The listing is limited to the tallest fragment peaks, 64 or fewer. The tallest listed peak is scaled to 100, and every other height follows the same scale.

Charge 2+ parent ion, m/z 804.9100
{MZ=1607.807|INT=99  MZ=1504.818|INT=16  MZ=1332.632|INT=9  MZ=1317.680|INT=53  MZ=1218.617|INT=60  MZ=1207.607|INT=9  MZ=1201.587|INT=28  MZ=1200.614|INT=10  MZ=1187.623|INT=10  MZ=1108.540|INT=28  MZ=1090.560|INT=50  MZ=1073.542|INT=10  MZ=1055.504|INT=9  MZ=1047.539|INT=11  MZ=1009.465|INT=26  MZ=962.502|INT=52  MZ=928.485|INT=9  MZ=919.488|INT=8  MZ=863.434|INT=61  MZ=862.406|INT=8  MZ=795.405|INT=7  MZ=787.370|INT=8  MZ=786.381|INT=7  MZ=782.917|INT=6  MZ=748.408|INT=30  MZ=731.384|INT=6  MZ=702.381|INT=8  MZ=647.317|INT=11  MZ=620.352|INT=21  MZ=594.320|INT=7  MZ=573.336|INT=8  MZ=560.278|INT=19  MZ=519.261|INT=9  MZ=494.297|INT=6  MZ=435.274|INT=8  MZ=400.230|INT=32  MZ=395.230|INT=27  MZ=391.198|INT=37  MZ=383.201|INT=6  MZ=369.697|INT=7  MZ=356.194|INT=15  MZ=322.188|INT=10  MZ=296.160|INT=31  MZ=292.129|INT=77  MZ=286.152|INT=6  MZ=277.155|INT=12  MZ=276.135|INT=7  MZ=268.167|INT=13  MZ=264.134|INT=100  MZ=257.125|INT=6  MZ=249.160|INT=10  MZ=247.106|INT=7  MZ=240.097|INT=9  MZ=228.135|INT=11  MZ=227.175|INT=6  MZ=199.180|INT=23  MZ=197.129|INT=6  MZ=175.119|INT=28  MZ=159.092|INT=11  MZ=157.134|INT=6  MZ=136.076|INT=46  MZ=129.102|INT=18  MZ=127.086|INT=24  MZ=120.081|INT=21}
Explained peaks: 120.08 Imm-F | 136.08 Imm-Y | 175.12 y1 | 228.14 VQ internal | 257.13 QQ internal | 264.13 a2 | 292.13 b2 | 322.19 y2 | 356.19 VQQ internal | 391.20 b3 | 435.27 y3 | 519.26 b4 | 620.35 y5 | 647.32 b5 | 731.38 y6-NH3 | 748.41 y6 | 863.43 y7 | 962.50 y8 | 1073.54 y9-NH3 | 1090.56 y9 | 1200.61 y10-H2O | 1201.59 y10-NH3 | 1218.62 y10 | 1317.68 y11
Peptide: [+57.0215]-AYVQQVDQGQIFR (favoured, 70%)

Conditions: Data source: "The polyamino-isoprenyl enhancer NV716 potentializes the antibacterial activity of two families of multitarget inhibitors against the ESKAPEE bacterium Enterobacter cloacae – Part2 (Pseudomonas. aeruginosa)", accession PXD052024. Species sampled: Pseudomonas aeruginosa BWHPSA046. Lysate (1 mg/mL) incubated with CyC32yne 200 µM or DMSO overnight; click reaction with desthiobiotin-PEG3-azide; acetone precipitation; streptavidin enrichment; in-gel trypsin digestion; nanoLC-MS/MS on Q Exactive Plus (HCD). Conditions of this sample: strain: PAO1; material: total cell lysate; extract: streptavidin enrichment of desthiobiotin-clicked proteins. Protein digestion was performed with trypsin. What were the spectra measured on? Q Exactive Plus. Peaks come from MaxQuant's processed lists, in which most multiply charged fragments are given as 1+.